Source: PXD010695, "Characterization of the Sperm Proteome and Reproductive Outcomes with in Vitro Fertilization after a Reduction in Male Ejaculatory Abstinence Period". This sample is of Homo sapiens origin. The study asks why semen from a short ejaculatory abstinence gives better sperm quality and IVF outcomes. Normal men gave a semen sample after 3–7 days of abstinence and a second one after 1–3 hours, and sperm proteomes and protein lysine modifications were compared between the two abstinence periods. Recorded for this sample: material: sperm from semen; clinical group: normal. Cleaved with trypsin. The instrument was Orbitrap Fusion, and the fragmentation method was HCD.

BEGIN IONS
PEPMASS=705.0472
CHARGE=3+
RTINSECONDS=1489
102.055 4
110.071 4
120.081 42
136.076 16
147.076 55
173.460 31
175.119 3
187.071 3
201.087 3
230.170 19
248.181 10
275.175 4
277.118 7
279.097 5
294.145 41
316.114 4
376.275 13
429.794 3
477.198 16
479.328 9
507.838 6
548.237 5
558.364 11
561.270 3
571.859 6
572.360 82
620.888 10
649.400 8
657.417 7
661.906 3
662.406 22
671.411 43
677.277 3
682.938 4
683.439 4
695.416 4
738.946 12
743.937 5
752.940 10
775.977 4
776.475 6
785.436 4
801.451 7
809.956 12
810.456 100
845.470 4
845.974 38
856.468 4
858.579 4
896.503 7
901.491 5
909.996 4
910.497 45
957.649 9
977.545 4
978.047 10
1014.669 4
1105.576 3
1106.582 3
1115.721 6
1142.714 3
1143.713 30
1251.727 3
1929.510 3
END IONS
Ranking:
1. (+229.16)-LK(+229.16)GTVGEPTYDAEFQ, 0.99
Molecular formula: C90[13C]8H151N19[15N]2O30
Calculated mass: 2112.1145 Da
Precursor mass error: +2.5 ppm
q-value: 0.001
Protein match: Cytoplasmic dynein 1 heavy chain 1 (DYNC1H1, Q14204)
Specificity: one end was not made by the enzyme
Order not shown by the fragments: L1-T4
Assignments:
147.076,y_1
294.145,y_2
858.579,b_4
429.794,b_4^2
957.649,b_5
479.328,b_5^2
1014.669,b_6
507.838,b_6^2
1143.713,b_7
572.360,b_7^2
620.888,b_8^2
671.411,b_9^2
752.940,b_10^2
810.456,b_11^2
845.974,b_12^2
910.497,b_13^2
277.118,y_2-17
477.198,y_4-17
662.406,b_9-18^2
743.937,b_10-18^2
801.451,b_11-18^2
901.491,b_13-18^2
1115.721,a_7
187.071,int(GE)
201.087,int(AE)
279.097,int(YD)
316.114,int(DAE)
548.237,int(PTYDA)
677.277,int(PTYDAE)
102.055,Imm-E
120.081,Imm-F
136.076,Imm-Y
230.170,cleaved tag